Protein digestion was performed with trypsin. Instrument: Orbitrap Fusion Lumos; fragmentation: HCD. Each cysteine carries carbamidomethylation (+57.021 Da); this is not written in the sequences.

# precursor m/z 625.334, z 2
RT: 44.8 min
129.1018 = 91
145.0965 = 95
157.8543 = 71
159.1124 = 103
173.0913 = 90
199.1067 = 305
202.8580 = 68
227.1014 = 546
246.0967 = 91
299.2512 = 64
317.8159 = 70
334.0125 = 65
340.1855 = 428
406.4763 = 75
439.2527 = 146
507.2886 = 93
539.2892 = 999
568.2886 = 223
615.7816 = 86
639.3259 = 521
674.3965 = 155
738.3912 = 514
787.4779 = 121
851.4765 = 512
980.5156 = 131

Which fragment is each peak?
- 568.2886: y(4)
- 639.3259: y(5) +A
- 738.3912: y(6) +V
- 851.4765: y(7) +L
- 980.5156: y(8) +E
- 539.2892: y(9)²⁺ +P
- 173.0913: b(2) +AT
- 674.3965: y(6)-CH4SO
- 787.4779: y(7)-CH4SO
- 507.2886: y(9)-CH4SO²⁺
- 145.0965: a(2)
- 199.1067: TP internal
- 227.1014: PE internal
- 340.1855: PEL internal
- 439.2527: PELV internal

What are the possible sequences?
ATPELVAFM[Oxidation]VR (99%)